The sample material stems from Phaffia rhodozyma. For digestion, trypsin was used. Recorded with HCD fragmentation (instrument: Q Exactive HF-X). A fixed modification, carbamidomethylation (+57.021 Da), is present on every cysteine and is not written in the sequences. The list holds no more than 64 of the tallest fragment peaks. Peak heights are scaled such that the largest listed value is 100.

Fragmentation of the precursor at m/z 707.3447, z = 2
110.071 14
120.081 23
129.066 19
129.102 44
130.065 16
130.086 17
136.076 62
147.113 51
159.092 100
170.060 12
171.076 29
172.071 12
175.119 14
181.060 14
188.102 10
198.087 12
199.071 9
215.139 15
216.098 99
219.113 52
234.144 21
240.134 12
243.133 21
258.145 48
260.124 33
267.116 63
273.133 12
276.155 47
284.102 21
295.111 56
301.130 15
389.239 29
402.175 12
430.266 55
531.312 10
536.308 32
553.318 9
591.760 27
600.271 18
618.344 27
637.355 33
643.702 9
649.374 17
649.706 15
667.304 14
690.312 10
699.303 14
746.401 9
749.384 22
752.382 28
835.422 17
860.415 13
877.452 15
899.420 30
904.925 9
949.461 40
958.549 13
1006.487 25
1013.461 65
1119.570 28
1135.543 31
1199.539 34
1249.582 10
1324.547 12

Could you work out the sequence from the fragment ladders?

The precursor has m/z 707.3447 and charge 2+, which gives a neutral mass of 1412.675 Da.

Here is the y series, read from the C-terminus and starting from water plus a proton (19.018):
y1 147.113: +128.095 = K
y2 234.144: +87.031 = S
y4 430.266: +196.122 = a mass that would fit P + V
y5 531.312: +101.046 = T
y6 618.344: +87.032 = S
y7 749.384: +131.040 = M
y8 877.452: +128.068 = Q
y9 1006.487: +129.035 = E
y10 1119.570: +113.083 = L/I
Whole peptide (MH+) minus the last y ion: 294.11 = a mass that would fit F + M(+15.99), or M + Y

From these steps alone: [294.11]LEQMST[196.122]SK. Any L could be I.

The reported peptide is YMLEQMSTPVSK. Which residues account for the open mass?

YM accounts for the 294.11 gap (calc. 294.104).
PV accounts for the 196.122 gap (calc. 196.121).
Whole peptide: calculated 1412.668 Da, measured 1412.675.

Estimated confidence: near certain
Assignments:
129.10,y(1)-18
130.09,y(1)-17
136.08,Y immonium
147.11,y(1)
234.14,y(2)
267.12,a(2)
295.11,b(2)
430.27,y(4)
531.31,y(5)
618.34,y(6)
749.38,y(7)
860.42,y(8)-17
877.45,y(8)
1006.49,y(9)
1119.57,y(10)
Probably co-isolated: TNWNM[+15.9949]DTFIEK, charge 2, m/z 707.82; its peaks: b(2) 216.10, y(2) 276.16, y(3) 389.24, b(3) 402.18, y(4) 536.31, y(5) 637.36, y(6) 752.38, y(7) 899.42, y(8) 1013.46, y(9) 1199.54